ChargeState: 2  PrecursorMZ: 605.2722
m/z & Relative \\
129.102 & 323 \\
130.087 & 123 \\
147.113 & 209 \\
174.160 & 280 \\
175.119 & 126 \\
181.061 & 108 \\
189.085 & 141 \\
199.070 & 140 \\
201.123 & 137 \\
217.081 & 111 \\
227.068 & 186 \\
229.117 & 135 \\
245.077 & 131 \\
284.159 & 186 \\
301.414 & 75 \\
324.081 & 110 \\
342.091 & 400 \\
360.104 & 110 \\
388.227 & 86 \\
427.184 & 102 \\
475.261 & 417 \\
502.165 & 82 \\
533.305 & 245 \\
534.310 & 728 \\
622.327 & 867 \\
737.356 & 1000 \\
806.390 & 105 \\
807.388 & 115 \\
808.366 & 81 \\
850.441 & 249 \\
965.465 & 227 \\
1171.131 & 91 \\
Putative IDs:
#1 EDDLDFSNVR (confident, 99%)
PTMs: none
Calculated mass: 1208.5309 Da
Error: -0.9 ppm
Matched intensity: 56%
Backbone bonds with an ion: 7 of 9
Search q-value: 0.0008
Precursor neutral mass: 1208.530 Da
Order not shown by the fragments: E1-D2, N8-V9
Matched peaks:
737.356,y6
622.327,y5
475.261,y4
342.091,b3-H2O
850.441,y7
965.465,y8
227.068,b2-H2O
201.123,int(DL-CO)
229.117,int(DL)
245.077,b2
175.119,y1
217.081,a2
360.104,b3
388.227,y3

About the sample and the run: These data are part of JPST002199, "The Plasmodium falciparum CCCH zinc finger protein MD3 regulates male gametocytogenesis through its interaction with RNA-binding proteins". Recorded for this sample: organism: Plasmodium falciparum. Protease for the digest: trypsin. Fragmentation was done with HCD.